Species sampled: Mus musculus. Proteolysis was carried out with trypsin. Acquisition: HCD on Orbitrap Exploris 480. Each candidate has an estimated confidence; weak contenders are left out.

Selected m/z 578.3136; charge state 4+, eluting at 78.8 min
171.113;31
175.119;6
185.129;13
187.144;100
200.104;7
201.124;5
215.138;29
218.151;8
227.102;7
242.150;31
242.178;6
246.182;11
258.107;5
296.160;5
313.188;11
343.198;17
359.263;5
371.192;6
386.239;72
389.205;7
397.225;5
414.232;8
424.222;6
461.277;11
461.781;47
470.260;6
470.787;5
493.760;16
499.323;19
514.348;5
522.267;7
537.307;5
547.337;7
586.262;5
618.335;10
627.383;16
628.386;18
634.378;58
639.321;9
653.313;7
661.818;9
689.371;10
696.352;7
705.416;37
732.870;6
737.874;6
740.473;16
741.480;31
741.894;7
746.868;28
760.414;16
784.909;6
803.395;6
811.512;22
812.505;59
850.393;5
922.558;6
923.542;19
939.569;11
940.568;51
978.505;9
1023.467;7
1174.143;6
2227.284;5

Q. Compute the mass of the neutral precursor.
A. 2309.225 Da. Working: subtract the proton mass 1.00728 from the m/z, then multiply by 4.

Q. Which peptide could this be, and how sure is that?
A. GLALDGQLKHEDTNLASSTIVK
Certainty: 99%

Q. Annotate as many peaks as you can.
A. 171.113: b2 | 242.150: b3 | 246.182: y2 | 359.263: y3 | 389.205: int SSTI | 470.260: b5 | 547.337: y5 | 634.378: y6 | 639.321: b12 2+ | 705.416: y7 | 737.874: b14-H2O 2+ | 746.868: b14 2+ | 978.505: y18 2+

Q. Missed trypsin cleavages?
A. Cleavage did not occur after K9; the total is 1.

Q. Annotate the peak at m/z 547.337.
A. Ion: y5. m/z: 547.337. Corresponds to the last 5 residues (STIVK), charge 1+.